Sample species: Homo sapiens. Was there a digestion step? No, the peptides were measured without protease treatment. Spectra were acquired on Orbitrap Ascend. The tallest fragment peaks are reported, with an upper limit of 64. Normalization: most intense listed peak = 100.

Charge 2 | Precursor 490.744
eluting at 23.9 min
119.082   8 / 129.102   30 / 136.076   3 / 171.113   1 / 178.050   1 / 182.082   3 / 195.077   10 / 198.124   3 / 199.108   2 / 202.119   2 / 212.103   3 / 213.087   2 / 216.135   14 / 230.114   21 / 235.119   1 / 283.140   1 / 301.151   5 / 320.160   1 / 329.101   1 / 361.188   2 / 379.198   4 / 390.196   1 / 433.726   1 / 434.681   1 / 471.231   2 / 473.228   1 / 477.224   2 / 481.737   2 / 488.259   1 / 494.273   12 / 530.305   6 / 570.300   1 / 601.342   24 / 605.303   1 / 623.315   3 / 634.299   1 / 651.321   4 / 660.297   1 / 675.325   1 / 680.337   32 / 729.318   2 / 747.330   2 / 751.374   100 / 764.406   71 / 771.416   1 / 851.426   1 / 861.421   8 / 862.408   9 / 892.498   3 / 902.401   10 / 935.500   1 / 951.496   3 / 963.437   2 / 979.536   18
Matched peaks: 182.082 (y(1) +Y), 494.273 (y(4) +GRV), 623.315 (y(5) +E), 680.337 (y(6) +G), 751.374 (y(7) +A), 230.114 (b(2) +TQ), 301.151 (b(3) +A), 605.303 (y(5)-H2O), 861.421 (y(8)-H2O), 862.408 (y(8)-NH3), 212.103 (b(2)-H2O), 213.087 (b(2)-NH3), 283.140 (b(3)-H2O), 202.119 (a(2)), 481.737 (precursor-H2O(2+)), 136.076 (Y immonium)
Proposed peptide: TQAGEGRVY (99%)
Modifications: none; Molecular formula: C41H65N13O15; Calculated monoisotopic mass: 979.4723 Da; Bond coverage: 5 of 8; Protein match: Golgi apparatus protein 1 (GLG1, Q92896); Residues: 327-335; Precursor neutral mass: 979.473 Da; Stretches of unproven order: T1-Q2, G6-V8